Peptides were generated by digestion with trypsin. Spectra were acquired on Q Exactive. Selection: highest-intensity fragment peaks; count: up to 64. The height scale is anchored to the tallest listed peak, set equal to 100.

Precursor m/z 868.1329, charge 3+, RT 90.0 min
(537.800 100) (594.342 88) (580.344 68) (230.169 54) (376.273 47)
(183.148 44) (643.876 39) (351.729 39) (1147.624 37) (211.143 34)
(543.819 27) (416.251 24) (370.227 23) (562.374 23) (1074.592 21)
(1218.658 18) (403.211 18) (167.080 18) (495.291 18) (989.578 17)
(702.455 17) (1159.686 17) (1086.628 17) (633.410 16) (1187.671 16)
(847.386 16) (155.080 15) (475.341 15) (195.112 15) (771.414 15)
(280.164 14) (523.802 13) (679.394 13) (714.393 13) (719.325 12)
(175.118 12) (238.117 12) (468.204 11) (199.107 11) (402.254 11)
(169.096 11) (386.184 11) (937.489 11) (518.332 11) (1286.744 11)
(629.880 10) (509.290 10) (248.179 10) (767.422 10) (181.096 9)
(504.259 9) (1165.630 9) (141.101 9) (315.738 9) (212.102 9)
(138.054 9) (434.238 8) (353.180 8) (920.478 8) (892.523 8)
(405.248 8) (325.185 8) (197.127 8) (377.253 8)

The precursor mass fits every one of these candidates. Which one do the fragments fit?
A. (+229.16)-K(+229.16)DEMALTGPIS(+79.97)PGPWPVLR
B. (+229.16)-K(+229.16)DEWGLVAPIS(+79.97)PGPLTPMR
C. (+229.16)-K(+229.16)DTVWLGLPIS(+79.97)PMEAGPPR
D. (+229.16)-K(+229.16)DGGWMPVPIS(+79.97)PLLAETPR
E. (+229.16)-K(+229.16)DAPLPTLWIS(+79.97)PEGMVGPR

It is B, (+229.16)-K(+229.16)DEWGLVAPIS(+79.97)PGPLTPMR. In terms of matched b and y ions, the counts are 4 for A, 16 for B, 5 for C, 3 for D and 3 for E.

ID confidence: 0.99
Fragment ions: y(1) +R 175.12, y(3) +PM 403.21, y(4) +T 504.26, y(6) +PL 714.39, y(7) +G 771.41, b(2) +(+229.16)-K(+229.16)D 702.46, b(2)²⁺ 351.73, b(3)²⁺ +E 416.25, b(4)²⁺ +W 509.29, b(5) +G 1074.59, b(5)²⁺ 537.80, b(6) +L 1187.67, b(6)²⁺ 594.34, b(7) +V 1286.74, b(7)²⁺ 643.88, b(8)²⁺ +A 679.39, y(3)-NH3 386.18, y(9)-H3PO4 937.49, y(11)-H3PO4 1147.62, y(12)-H3PO4 1218.66, a(6) 1159.69, internal AP-CO 141.10, internal PG 155.08, internal AP 169.10, internal TP-H2O 181.10, internal PI-CO 183.15, internal TP 199.11, internal PI 211.14, intact tag 230.17